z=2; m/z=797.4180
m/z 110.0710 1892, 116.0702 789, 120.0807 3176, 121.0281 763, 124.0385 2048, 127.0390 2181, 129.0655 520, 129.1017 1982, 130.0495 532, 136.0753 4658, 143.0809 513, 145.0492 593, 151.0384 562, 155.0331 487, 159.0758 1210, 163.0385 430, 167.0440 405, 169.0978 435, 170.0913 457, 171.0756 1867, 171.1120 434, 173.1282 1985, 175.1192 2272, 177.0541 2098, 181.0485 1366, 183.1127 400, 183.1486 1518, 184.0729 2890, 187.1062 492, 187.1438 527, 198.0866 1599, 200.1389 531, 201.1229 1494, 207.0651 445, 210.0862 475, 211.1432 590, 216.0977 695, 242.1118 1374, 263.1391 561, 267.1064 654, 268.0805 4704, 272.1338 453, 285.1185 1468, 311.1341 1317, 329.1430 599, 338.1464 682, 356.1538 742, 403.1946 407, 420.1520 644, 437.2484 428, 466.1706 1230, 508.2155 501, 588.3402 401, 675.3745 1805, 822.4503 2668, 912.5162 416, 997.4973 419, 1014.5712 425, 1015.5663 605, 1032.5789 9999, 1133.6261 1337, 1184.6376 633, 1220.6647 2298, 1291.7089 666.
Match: GGTSASTPIFSSVINR - almost certain
Calculated mass: 1592.8158 Da | Error: +3.5 ppm | Share of listed intensity explained: 37% | Backbone bonds with an ion: 9 of 15 | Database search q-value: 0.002 | Observed mass: 1592.821 Da | Termini: one end was not made by the enzyme | Stretches of unproven order: G1-T3, P8-I9, S12-N15
Labelled peaks: 1032.5789 y9, 120.0807 F immonium, 822.4503 y7, 1220.6647 y11, 175.1192 y1, 675.3745 y6, 198.0866 b3-H2O, 285.1185 b4-H2O, 1133.6261 y10, 356.1538 b5-H2O, 216.0977 b3, 1291.7089 y12, 1015.5663 y9-NH3, 272.1338 y2-NH3, 1014.5712 y9-H2O, 588.3402 y5

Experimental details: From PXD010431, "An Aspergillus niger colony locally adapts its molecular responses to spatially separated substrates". The sample was taken from Aspergillus niger. The study asks whether a single Aspergillus niger colony adapts its molecular responses locally when different parts of it grow on spatially separated carbon substrates (glucose, wheat bran, sugar beet pulp). Colony sections were profiled by transcriptomics, proteomics and metabolomics; this dataset holds a proteomics run. Recorded for this sample: extract: tryptic peptides. The proteins were cleaved with trypsin. Instrument = Q Exactive.